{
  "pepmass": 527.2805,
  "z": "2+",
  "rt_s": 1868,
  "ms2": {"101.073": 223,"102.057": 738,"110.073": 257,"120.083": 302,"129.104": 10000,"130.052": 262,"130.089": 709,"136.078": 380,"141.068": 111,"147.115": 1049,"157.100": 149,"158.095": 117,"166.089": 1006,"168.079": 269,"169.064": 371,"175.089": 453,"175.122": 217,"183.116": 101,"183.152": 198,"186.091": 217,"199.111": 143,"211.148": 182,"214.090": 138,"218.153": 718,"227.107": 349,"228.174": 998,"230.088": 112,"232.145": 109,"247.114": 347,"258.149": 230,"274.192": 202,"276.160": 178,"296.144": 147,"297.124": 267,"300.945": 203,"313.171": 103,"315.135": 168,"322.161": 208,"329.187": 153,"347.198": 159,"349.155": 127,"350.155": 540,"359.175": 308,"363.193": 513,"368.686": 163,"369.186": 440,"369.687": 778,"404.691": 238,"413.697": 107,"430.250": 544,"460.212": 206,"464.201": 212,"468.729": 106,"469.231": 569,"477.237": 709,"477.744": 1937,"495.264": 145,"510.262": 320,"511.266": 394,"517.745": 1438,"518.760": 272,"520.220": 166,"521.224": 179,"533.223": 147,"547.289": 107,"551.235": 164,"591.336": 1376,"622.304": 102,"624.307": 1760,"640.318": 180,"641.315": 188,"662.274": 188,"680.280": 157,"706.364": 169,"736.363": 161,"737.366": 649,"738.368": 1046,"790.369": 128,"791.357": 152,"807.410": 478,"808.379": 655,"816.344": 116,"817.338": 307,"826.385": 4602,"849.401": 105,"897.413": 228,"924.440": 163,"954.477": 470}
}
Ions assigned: 147.115: y1 +K, 276.160: y2 +E, 363.193: y3 +S, 477.237: y4 +N, 624.307: y5 +F, 826.385: y6 +W(ox), 413.697: y6++, 954.477: y7 +K, 477.744: y7++, 228.174: b2 +VK, 430.250: b3 +W(ox), 129.104: y1-H2O, 130.089: y1-NH3, 258.149: y2-H2O, 460.212: y4-NH3, 808.379: y6-H2O, 404.691: y6-H2O++, 469.231: y7-NH3++, 211.148: b2-NH3, 518.760: prec-NH3++, 349.155: int(FNS), 464.201: int(W(ox)FN), 551.235: int(W(ox)FNS), 102.057: immonium E, 120.083: immonium F
Assignment: VKW(ox)FNSEK (highly likely)
Monoisotopic mass: 1052.5291 Da
Share of listed intensity explained: 59%
Order not fixed by the main ion series: none

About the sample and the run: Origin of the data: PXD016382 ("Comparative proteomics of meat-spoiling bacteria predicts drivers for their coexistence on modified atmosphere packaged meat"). The sample: material: bacterial cells; medium: meat simulation medium; time: exponential growth phase. Proteins were cut into peptides with trypsin. Recorded with HCD fragmentation (instrument: Q Exactive HF-X).